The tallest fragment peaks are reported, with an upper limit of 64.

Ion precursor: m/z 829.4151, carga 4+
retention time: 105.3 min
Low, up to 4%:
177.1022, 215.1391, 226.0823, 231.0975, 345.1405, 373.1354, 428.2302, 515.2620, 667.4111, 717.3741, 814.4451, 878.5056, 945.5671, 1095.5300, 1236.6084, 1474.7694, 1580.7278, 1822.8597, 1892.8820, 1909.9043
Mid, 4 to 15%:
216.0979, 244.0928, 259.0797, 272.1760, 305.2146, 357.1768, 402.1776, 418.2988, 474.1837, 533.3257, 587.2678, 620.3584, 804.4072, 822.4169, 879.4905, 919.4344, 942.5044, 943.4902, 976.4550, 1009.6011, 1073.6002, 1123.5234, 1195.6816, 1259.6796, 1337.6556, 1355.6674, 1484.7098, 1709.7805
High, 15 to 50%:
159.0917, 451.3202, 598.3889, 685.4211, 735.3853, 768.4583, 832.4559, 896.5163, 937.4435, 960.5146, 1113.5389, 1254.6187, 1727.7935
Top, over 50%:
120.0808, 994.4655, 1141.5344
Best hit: [TMTpro]-IDSDSDGFLTENELSQWIQM[Oxidation]SFK[TMTpro] 99%
Calculated mass: 3313.6310 Da; Precursor error: +0.1 ppm; Explained intensity: 95%; Bond coverage: 20 of 22; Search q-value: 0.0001; Source protein: Reticulocalbin-2 (Rcn2, Q62703); Precursor neutral mass: 3313.631 Da; Order not fixed by the main ion series: N12-E13, S15-Q16
Peak assignments:
mz,ion
451.3202,y1
598.3889,y2
685.4211,y3
832.4559,y4
960.5146,y5
1073.6002,y6
1259.6796,y7
1474.7694,y9
418.2988,b1
533.3257,b2
620.3584,b3
735.3853,b4
822.4169,b5
937.4435,b6
994.4655,b7
1141.5344,b8
1254.6187,b9
1355.6674,b10
1484.7098,b11
1727.7935,b13
667.4111,y3-H2O
768.4583,y4-CH4SO
814.4451,y4-H2O
896.5163,y5-CH4SO
942.5044,y5-H2O
943.4902,y5-NH3
1009.6011,y6-CH4SO
1195.6816,y7-CH4SO
717.3741,b4-H2O
804.4072,b5-H2O
919.4344,b6-H2O
976.4550,b7-H2O
1123.5234,b8-H2O
1236.6084,b9-H2O
1337.6556,b10-H2O
1580.7278,b12-H2O
1709.7805,b13-H2O
1822.8597,b14-H2O
1909.9043,b15-H2O
1113.5389,a8
215.1391,internal LT
216.0979,internal SQ
226.0823,internal EN-H2O
231.0975,internal TE
244.0928,internal EN
345.1405,internal TEN
357.1768,internal NEL
373.1354,internal ENE
402.1776,internal SQW
428.2302,internal QWI
474.1837,internal TENE
515.2620,internal LSQW
120.0808,F immonium
159.0917,W immonium
305.2146,tag ion

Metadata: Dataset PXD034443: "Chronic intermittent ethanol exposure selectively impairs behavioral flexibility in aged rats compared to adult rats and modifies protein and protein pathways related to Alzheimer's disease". The sample was sourced from Rattus norvegicus. Recorded for this sample: material: hippocampus; time: aged (70 weeks old at start); tmt mix: ethanol gavage and water gavage rats; fraction: 3. The proteins were cleaved with trypsin. The experiment used Q Exactive HF as its mass spectrometer.